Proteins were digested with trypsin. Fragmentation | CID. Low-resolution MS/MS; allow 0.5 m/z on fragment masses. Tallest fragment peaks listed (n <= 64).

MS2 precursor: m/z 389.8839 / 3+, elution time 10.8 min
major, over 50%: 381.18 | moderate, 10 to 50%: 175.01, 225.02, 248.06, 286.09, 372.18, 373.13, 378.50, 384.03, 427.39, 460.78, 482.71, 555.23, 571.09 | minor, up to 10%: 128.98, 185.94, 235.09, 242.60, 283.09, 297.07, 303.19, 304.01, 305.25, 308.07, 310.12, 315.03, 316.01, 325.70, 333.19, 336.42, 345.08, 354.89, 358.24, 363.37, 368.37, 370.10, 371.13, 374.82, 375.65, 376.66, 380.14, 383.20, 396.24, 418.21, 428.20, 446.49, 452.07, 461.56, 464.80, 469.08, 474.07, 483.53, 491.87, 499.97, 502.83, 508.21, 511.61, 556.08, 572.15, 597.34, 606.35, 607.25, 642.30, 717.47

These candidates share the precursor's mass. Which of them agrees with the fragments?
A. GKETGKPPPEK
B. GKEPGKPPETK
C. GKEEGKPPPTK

Which one? B, GKEPGKPPETK. Count of matched b and y ions: 9 for A, 16 for B and 10 for C.

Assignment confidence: near certain, 99%
Identified fragments:
m/z 185.94: b2+
m/z 248.06: y2+
m/z 286.09: y5++
m/z 315.03: b3+
m/z 371.13: y10+++
m/z 378.50: y7++
m/z 427.39: y8++
m/z 460.78: b9++
m/z 469.08: b5+
m/z 474.07: y4+
m/z 482.71: y9-H2O++
m/z 491.87: y9++
m/z 571.09: y5+
m/z 597.34: b6+